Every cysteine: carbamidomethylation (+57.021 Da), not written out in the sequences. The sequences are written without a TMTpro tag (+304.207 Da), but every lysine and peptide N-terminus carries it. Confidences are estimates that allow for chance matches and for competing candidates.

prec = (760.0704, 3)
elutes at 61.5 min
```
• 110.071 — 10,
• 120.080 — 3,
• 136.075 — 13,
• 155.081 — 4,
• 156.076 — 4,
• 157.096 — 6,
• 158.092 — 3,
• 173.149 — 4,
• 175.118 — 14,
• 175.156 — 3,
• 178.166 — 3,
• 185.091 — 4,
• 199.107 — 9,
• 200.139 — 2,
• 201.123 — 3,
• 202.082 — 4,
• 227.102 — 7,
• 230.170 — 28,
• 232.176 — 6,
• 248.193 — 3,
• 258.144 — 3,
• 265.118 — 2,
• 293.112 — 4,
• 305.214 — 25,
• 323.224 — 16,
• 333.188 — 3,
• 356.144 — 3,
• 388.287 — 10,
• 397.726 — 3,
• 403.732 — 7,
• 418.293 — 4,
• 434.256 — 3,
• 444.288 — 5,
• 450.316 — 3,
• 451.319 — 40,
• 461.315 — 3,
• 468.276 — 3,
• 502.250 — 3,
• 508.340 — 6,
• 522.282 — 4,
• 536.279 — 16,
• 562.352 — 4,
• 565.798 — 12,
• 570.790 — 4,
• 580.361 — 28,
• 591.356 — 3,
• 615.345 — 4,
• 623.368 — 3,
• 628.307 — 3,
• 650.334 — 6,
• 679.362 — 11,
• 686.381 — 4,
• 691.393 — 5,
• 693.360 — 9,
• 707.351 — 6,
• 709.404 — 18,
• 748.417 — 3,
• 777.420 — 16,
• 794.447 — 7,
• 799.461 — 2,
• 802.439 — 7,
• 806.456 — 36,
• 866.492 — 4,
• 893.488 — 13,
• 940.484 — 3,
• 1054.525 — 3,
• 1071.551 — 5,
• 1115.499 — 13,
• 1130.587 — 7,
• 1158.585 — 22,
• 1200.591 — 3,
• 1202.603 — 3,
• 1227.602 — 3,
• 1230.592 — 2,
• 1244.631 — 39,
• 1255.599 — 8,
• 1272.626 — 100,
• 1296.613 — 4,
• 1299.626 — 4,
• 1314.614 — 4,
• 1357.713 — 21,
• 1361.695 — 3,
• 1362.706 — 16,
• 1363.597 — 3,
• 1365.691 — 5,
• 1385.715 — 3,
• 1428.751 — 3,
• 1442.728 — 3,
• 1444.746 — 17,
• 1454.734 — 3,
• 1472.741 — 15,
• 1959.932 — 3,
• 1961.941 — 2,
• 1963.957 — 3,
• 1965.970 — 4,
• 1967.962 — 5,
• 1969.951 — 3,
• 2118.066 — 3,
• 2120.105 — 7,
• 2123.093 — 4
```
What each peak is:
immonium F: 120.080
immonium Y: 136.075
internal SP-CO: 157.096
internal SP: 185.091
internal PE-CO: 199.107
internal IS: 201.123
internal NS: 202.082
internal PE: 227.102
internal EY-CO: 265.118
internal EY: 293.112
whole tag: 305.214
internal PEE: 356.144
b4²⁺: 397.726
y4²⁺: 403.732
y1: 451.319
b1: 461.315
b6²⁺: 536.279
y2-H2O: 562.352
b7-H2O²⁺: 570.790
y2: 580.361
b2-NH3: 591.356
b8-NH3²⁺: 628.307
y3-H2O: 691.393
b9²⁺: 693.360
y3: 709.404
b4-NH3: 777.420
b4: 794.447
y4: 806.456
y5: 893.488
b5-NH3: 940.484
b6-NH3: 1054.525
b6: 1071.551
a7: 1130.587
b7: 1158.585
a8: 1244.631
b8-NH3: 1255.599
b8: 1272.626
a9: 1357.713
b9: 1385.715
a10: 1444.746
b10-H2O: 1454.734
b10: 1472.741
ID: RFGEYNSNISPEEK
Reliability: 99%
Competing matches: -
Chemical formula: C88[13C]14H158N22[15N]4O32
Backbone bonds with an ion: 10 of 13
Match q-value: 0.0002
Taxon: Mus musculus
Neutral mass: 2277.189 Da
Order not shown by the fragments: F2-E4, Y5-N6

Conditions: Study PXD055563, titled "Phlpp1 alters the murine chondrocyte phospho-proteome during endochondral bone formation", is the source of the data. The biological source of the sample is Mus musculus. Conditions of this sample: material: chondrocytes; extract: total protein (unenriched); fraction: 02. The digestion used trypsin. The spectra were recorded on Orbitrap Fusion Lumos.